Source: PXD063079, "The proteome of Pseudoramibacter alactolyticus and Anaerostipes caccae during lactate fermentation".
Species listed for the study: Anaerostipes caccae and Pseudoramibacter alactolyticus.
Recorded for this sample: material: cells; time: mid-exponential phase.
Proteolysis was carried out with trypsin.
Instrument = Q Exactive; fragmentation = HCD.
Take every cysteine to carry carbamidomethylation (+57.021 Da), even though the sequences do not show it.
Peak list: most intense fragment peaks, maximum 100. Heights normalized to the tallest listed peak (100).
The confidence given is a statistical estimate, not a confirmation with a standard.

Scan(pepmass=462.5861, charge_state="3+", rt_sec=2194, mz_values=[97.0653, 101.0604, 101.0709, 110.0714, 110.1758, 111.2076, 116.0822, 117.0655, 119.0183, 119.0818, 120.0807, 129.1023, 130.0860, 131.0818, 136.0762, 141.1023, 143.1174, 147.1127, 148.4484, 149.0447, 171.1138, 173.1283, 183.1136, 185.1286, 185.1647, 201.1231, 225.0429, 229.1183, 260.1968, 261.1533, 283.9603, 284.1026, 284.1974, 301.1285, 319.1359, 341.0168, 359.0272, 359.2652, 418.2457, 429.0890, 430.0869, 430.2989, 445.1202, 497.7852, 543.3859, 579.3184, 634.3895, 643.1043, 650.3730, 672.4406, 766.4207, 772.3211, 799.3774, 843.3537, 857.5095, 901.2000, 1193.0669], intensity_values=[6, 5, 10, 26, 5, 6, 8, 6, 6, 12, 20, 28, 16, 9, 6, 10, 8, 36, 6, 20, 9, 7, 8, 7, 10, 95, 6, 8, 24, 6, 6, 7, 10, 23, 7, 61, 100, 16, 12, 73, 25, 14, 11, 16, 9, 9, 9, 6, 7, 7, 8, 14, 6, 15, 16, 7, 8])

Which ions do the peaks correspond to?
110.0714 immonium H, 129.1023 y1-H2O, 130.0860 y1-NH3, 136.0762 immonium Y, 147.1127 y1, 201.1231 a2, 229.1183 b2, 260.1968 y2, 284.1974 internal LAV, 359.2652 y3, 430.2989 y4, 497.7852 y10^2+, 543.3859 y5, 579.3184 y11^2+, 772.3211 b7, 857.5095 y9

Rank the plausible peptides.
DLYHGEGALAVLK
Reliability: 0.99
Other contenders: none in contention

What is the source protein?
Alcohol dehydrogenase, iron-dependent (HMP0721_2053, E6MJ68, Pseudoramibacter alactolyticus), residues 19 to 31.

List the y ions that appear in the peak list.
y1, y2, y3, y4, y5, y9, y10 and y11.